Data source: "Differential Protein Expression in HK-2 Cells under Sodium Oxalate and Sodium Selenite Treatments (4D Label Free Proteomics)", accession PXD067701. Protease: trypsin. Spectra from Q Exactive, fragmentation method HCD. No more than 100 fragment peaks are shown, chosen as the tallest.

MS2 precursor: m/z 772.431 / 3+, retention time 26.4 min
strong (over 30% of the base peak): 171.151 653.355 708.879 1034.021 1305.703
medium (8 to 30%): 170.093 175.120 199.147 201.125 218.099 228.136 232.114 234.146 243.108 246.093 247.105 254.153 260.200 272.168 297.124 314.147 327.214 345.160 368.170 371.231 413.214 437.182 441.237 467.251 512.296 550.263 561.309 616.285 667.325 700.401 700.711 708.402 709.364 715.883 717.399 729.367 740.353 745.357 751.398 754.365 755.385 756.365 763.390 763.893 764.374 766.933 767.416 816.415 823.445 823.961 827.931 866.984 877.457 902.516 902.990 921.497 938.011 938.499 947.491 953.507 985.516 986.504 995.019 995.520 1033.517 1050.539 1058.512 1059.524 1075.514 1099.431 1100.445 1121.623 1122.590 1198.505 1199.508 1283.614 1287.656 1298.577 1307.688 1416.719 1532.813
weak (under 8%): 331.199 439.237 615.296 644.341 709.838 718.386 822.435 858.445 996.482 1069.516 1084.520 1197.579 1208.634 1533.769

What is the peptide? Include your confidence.
VVQNAASIVQPSPAHVGQQGLSK (firm)

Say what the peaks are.
171.15: a2
199.15: b2
234.15: y2
314.15: int. QNA
371.23: int. ASIV
413.21: int. VQNA
441.24: b4
561.31: y11(2+)
644.34: y13-H2O(2+)
653.36: y13(2+)
708.88: y14-NH3(2+)
717.40: y7
823.45: y16(2+)
858.45: y17-NH3(2+)
866.98: y17(2+)
938.01: y19(2+)
947.49: b19-H2O(2+)
953.51: y9
986.50: y20-NH3(2+)
995.02: y20(2+)
995.52: y20(2+) M+1
1050.54: y21-NH3(2+)
1121.62: y11
1208.63: y12
1287.66: y13-H2O
1305.70: y13
1416.72: y14-NH3
1532.81: y15

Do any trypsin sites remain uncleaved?
Count: 0.

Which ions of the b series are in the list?
b2 and b4.